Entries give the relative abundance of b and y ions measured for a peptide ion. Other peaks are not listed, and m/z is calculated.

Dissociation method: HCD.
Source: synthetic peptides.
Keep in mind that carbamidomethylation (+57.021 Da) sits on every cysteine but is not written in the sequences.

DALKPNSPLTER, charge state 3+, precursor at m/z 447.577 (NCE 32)
[175.119,0.320] y1,[187.071,0.400] b2,
[203.108,0.040] y3^2+,[300.155,0.070] b3,
[304.162,0.100] y2,[308.177,0.470] y5^2+,
[351.693,0.030] y6^2+,[363.693,0.020] b7^2+,
[405.209,1.000] y3,[412.219,0.020] b8^2+,
[457.241,0.260] y8^2+,[518.293,0.680] y4,
[521.288,0.230] y9^2+,[577.830,0.030] y10^2+,
[613.349,0.020] y11^2+,[615.346,0.900] y5,
[639.346,0.150] b6,[702.378,0.150] y6,
[726.378,0.170] b7,[816.421,0.090] y7,
[913.474,0.690] y8

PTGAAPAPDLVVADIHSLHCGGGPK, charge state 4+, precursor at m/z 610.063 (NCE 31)
[147.113,0.060] y1,[199.108,0.030] b2,
[244.166,0.030] y2,[327.166,0.090] b4,
[398.203,0.340] b5,[495.256,0.050] b6,
[525.251,0.170] y10^2+,[566.293,0.350] b7,
[575.261,0.100] y6,[581.793,0.210] y11^2+,
[624.653,0.140] y18^3+,[639.306,0.150] y12^2+,
[674.825,0.410] y13^2+,[712.320,0.130] y7,
[724.359,1.000] y14^2+,[773.893,0.430] y15^2+,
[778.373,0.400] b9,[830.435,0.210] y16^2+,
[863.462,0.040] b18^2+,[887.949,0.190] y17^2+,
[891.457,0.190] b10,[912.436,0.230] y9,
[936.475,0.220] y18^2+,[990.525,0.050] b11,
[1049.495,0.180] y10

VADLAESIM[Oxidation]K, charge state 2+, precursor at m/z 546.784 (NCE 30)
[147.113,0.080] y1,[171.113,0.690] b2,
[286.140,1.000] b3,[294.148,0.270] y2,
[312.157,0.020] y5^2+,[399.224,0.080] b4,
[404.218,0.040] y7^2+,[407.232,0.080] y3,
[470.261,0.040] b5,[494.264,0.240] y4,
[623.307,0.310] y5,[694.344,0.630] y6,
[807.428,0.190] y7,[922.455,0.560] y8,
[993.492,0.250] y9

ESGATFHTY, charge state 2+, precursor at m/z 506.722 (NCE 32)
[182.081,0.360] y1,[217.082,0.140] b2,
[274.103,0.060] b3,[283.129,0.260] y2,
[284.132,0.030] y4^2+,[334.656,0.120] y5^2+,
[345.140,0.020] b4,[420.188,1.000] y3,
[442.201,0.030] y8^2+,[567.256,0.380] y4,
[668.304,0.690] y5,[730.315,0.010] b7,
[739.341,0.120] y6,[796.362,0.330] y7,
[883.394,0.100] y8

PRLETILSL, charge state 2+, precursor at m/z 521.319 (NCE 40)
[132.102,1.000] y1,[219.134,0.793] y2,
[299.171,0.022] b5^2+,[367.245,0.054] b3,
[496.288,0.185] b4,[597.336,0.707] b5,
[710.420,0.859] b6,[823.504,0.326] b7,
[910.536,0.087] b8

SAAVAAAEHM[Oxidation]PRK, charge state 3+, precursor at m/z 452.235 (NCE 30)
[147.113,0.010] y1,[159.076,0.670] b2,
[230.114,0.390] b3,[329.182,0.040] b4,
[342.684,0.060] y5^2+,[400.267,0.140] y3,
[407.205,0.040] y6^2+,[442.724,0.150] y7^2+,
[478.243,0.330] y8^2+,[513.761,1.000] y9^2+,
[547.302,0.090] y4,[563.295,0.460] y10^2+,
[598.814,0.770] y11^2+,[634.332,0.060] y12^2+,
[684.361,0.110] y5,[813.404,0.070] y6,
[884.441,0.080] y7,[955.478,0.040] y8,
[1026.515,0.050] y9

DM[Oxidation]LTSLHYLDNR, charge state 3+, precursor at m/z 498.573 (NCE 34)
[175.119,0.160] y1,[263.070,0.340] b2,
[289.162,1.000] y2,[340.672,0.010] y5^2+,
[376.154,0.040] b3,[404.189,0.180] y3,
[409.201,0.450] y6^2+,[465.743,0.100] y7^2+,
[509.259,0.160] y8^2+,[517.273,0.370] y4,
[559.783,0.340] y9^2+,[616.325,0.260] y10^2+,
[680.336,0.740] y5,[817.395,0.330] y6,
[930.479,0.030] y7,[1017.511,0.050] y8

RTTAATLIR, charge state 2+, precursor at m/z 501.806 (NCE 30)
[175.119,1.000] y1,[602.326,0.174] b6,
[644.409,0.043] y6,[715.410,0.391] b7,
[745.457,0.130] y7,[828.494,0.391] b8,
[846.504,0.261] y8

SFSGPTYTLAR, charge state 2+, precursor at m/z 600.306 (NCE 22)
[175.119,0.040] y1,[235.108,0.730] b2,
[246.156,0.050] y2,[322.140,0.240] b3,
[359.240,0.050] y3,[379.161,0.090] b4,
[411.229,0.340] y7^2+,[439.740,0.120] y8^2+,
[460.288,0.170] y4,[483.256,0.650] y9^2+,
[556.790,0.100] y10^2+,[577.262,0.020] b6,
[623.351,0.110] y5,[724.399,0.050] y6,
[740.325,0.020] b7,[821.452,0.430] y7,
[878.473,0.400] y8,[965.505,1.000] y9

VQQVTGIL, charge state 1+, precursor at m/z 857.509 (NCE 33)
[228.134,0.780] b2,[245.186,0.020] y2,
[356.193,1.000] b3,[403.255,0.030] y4,
[455.261,0.200] b4,[502.324,0.020] y5,
[556.309,0.060] b5,[613.330,0.100] b6,
[630.382,0.030] y6,[726.414,0.070] b7